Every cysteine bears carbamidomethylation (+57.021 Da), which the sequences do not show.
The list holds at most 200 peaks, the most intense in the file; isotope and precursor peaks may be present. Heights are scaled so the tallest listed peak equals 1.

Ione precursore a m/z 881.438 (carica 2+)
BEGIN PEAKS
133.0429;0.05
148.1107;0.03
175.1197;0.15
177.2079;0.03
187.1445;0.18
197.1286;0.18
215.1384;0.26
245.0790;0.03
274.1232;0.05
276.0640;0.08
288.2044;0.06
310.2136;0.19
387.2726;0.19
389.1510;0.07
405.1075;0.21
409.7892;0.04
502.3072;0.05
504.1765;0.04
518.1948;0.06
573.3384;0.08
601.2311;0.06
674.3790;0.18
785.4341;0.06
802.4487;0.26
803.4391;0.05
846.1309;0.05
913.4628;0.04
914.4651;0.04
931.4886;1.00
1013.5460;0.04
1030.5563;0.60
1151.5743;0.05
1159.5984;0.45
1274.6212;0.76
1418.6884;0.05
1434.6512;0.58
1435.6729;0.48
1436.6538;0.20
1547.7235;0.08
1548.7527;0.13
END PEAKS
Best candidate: ITICDEVEQTADVLR
Conf.: 0.99
Modifications: only the fixed ones | Chemical formula: C73H124N20O28S | Calculated mass: 1760.8615 Da | Intensity explained: 83%
Assigned peaks: y8 931.4886 | y11 1274.6212 | y9 1030.5563 | y12 1434.6512 | y10 1159.5984 | b2 215.1384 | y7 802.4487 | CDE internal 405.1075 | y3 387.2726 | b3-H2O 310.2136 | b2-H2O 197.1286 | y6 674.3790 | a2 187.1445 | y1 175.1197 | y13 1547.7235 | CD internal 276.0640 | y5 573.3384 | ICD internal 389.1510 | ICDE internal 518.1948 | y2 288.2044 | y4 502.3072 | immonium C(cam) 133.0429 | IC internal 274.1232 | y8-NH3 914.4651 | CDEV internal 504.1765 | y9-NH3 1013.5460 | y8-H2O 913.4628 | DE internal 245.0790

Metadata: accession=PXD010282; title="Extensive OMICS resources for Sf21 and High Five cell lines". Species listed for the study: Spodoptera frugiperda and Trichoplusia ni. The sample: strain: High Five; material: cells; extract: tryptic peptides, high pH reversed-phase prefractionated; method: MaxQuant Andromeda peak list, HCD FTMS. Enzyme used for proteolysis: trypsin. Peaks come from MaxQuant's processed lists, in which most multiply charged fragments are given as 1+.